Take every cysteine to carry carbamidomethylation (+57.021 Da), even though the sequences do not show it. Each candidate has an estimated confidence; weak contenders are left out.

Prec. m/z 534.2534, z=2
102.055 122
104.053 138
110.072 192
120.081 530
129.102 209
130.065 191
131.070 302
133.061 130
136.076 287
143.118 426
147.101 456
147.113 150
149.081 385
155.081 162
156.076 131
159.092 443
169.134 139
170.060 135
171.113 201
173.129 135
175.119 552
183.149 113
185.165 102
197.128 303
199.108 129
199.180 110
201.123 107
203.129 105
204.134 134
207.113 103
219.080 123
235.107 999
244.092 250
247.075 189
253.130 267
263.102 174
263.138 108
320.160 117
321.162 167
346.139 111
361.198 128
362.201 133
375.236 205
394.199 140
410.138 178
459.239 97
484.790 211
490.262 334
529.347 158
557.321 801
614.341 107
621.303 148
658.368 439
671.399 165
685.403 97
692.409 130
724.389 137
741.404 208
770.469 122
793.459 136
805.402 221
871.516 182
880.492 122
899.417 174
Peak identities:
175.119,y1
361.198,y2
557.321,y4
658.368,y5
805.402,y6
263.102,b2
410.138,b3
741.404,y6-CH4SO
394.199,y6-H2O^2
346.139,b3-CH4SO
235.107,a2
104.053,Imm-M
120.081,Imm-F
159.092,Imm-W
Ranked matches:
- DFM(+15.99)TPVWR 0.99
Modifications: oxidation on M3
Chemical formula: C49H70N12O13S
Calculated monoisotopic mass: 1066.4906 Da
Precursor mass error: +1.5 ppm
Explained intensity: 36%
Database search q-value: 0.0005
Protein: Protein transport protein SEC13 homolog B (SEC13B, O64740)
Protein positions: 257-264
Protein's organism: Arabidopsis thaliana
Observed mass: 1066.492 Da
Order not shown by the fragments: D1-F2, P5-V6

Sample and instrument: The sample is from Arabidopsis thaliana. Digestion: trypsin. Fragmentation was carried out by HCD, with LTQ as the instrument.